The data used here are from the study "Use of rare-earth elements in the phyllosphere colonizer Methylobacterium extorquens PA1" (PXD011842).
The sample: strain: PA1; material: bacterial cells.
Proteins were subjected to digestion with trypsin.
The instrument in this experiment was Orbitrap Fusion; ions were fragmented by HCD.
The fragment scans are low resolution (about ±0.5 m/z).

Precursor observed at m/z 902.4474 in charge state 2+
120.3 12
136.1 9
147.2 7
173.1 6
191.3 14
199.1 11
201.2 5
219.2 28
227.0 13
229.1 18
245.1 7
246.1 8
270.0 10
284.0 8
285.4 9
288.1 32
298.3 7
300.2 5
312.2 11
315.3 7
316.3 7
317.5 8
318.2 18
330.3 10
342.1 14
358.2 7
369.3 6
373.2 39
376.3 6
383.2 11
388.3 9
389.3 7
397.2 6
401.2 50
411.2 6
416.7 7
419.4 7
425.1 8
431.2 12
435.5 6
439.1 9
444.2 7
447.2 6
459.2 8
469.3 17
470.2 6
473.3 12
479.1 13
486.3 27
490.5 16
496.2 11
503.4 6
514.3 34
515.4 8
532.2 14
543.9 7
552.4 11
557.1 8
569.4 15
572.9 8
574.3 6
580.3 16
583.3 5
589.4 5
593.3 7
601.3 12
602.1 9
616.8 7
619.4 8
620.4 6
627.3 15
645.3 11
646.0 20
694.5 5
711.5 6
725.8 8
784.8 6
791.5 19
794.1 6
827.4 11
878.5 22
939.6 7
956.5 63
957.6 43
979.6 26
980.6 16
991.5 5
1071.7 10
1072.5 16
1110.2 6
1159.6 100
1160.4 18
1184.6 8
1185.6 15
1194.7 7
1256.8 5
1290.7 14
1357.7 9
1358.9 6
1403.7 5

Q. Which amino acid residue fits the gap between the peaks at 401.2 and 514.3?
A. The match is leucine or isoleucine (L/I): gap 113.1, residue mass 113.1.

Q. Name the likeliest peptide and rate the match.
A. ATDILMPALSPTMEEGK
Assignment confidence: 0.99
Could also be: none

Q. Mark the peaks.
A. 1159.6 y11; 401.2 b4; 373.2 a4; 514.3 b5; 288.1 b3; 486.3 a5; 878.5 y8; 646.0 y12^2; 791.5 y7; 1160.4 y11 M+1; 580.3 y11^2; 627.3 b6-H2O; 1290.7 y12; 383.2 b4-H2O; 645.3 b6; 496.2 b5-H2O or y9^2; 270.0 b3-H2O; 515.4 b5 M+1; 147.2 y1; 316.3 y3-NH3; 444.2 y4-H2O; 315.3 y3-H2O; 593.3 y5; 173.1 b2; 991.5 y9; 1403.7 y13; 694.5 y6